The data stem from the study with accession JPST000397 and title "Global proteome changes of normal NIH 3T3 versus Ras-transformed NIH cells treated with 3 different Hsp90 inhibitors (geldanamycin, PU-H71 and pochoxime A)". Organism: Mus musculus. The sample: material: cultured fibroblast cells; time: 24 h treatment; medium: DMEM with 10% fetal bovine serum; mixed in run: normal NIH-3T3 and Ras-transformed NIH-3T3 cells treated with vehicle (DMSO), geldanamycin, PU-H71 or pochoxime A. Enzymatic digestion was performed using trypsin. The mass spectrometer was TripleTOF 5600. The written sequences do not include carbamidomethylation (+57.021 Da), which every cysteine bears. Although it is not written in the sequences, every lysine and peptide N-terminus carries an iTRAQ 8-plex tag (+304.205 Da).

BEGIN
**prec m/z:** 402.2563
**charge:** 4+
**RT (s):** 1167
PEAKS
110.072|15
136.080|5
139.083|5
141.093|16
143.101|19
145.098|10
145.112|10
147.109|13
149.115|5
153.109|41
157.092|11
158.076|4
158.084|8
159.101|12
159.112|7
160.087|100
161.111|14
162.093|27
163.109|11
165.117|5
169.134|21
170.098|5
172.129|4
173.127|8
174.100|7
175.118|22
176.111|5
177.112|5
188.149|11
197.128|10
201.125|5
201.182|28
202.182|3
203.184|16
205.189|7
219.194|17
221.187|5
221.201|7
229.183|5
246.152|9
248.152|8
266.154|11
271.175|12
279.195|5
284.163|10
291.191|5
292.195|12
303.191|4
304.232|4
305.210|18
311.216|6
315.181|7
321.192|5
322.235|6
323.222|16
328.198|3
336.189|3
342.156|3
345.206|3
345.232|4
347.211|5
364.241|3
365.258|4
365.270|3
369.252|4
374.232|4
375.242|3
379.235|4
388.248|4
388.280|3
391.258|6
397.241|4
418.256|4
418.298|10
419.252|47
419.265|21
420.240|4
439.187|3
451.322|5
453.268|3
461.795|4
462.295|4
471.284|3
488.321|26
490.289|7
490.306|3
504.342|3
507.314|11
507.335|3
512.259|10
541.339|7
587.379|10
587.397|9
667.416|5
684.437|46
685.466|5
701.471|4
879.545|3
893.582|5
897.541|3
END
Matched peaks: y1 (175.12), y2-NH3 (271.18), intact tag (305.21), a1 (391.26), b1 (419.25), b3 2+ (461.80), a2 (462.30), y4-NH3 (471.28), y4 (488.32), b2 (490.29), y5 (587.38), y6-NH3 (667.42), y6 (684.44)
Ranked matches:
* NAKPVSILR, probability 90%
Mods: only the fixed ones
Elemental formula: C58[13C]14H128N20[15N]2O18
Precursor mass error: -14.1 ppm
Backbone bonds with an ion: 6 of 8
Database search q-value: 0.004
Protein match: Serine/threonine-protein kinase 3 (Stk3, Q9JI10)
Protein positions: 280-288